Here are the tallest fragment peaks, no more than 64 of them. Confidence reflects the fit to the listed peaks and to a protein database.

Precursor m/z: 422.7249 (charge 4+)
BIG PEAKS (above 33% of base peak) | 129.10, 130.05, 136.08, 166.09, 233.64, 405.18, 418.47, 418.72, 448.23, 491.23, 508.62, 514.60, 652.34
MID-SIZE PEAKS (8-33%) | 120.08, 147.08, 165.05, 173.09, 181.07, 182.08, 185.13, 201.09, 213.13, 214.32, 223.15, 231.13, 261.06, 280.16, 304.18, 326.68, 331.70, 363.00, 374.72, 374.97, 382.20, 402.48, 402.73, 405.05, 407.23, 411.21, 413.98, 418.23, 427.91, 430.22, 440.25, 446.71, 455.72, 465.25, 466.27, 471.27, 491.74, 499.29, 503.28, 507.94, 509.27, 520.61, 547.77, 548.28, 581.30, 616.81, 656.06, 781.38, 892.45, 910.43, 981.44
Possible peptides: {"KEAKHIAEEADRKY": 0.99}
Chemical formula: C73H118N22O24
Explained intensity: 37%
Residues whose order the peaks leave open: K1-K4, R12-K13
Peak identities:
- Y immonium, 136.08
- y2-NH3^2, 147.08
- y1, 182.08
- y3^2, 233.64
- y5^2, 326.68
- y6-H2O^2, 382.20
- y10^3, 411.21
- precursor-NH3^4, 418.47
- precursor-NH3^4+i, 418.72
- b4-NH3, 440.25
- y7-H2O^2, 446.71
- y7^2, 455.72
- y3, 466.27
- int(ADRK), 471.27
- y8^2, 491.23
- y9^2, 547.77
- y4, 581.30
- y5, 652.34
- y6, 781.38
- y7, 910.43

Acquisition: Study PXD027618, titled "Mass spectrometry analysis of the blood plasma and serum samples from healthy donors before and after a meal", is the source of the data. The sample was prepared from Homo sapiens. Healthy donors gave serum before a meal and 3, 5, 7 and 9 h after a meal to follow how microbiota-derived (non-human) peptides in the bloodstream change over time after food intake. Serum peptidomes were searched against a combined human and human-microbiota protein database. Sample conditions: material: blood serum; clinical group: healthy; extract: endogenous peptides (below 10 kDa ultrafiltrate, C18 desalted). Protease digestion: not performed. Source instrument: Q Exactive HF.